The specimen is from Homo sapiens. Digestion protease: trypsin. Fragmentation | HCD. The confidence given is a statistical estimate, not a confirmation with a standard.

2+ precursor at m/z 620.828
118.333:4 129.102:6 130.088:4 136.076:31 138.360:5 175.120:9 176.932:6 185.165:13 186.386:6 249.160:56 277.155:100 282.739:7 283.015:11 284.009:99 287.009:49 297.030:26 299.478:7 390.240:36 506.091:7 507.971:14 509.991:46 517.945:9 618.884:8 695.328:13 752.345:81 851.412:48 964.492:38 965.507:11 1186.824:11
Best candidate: IYIVGGYNWR
Assignment confidence: 0.99
Alternatives: none in contention
Mods: none | Molecular formula: C60H85N15O14 | Monoisotopic mass: 1239.6400 Da | Explained intensity: 54% | Protein's organism: Homo sapiens | Precursor neutral mass: 1239.641 Da
Assigned peaks: 277.155 (b2) | 752.345 (y6) | 249.160 (a2) | 851.412 (y7) | 964.492 (y8) | 390.240 (b3) | 136.076 (imm Y) | 695.328 (y5) | 175.120 (y1)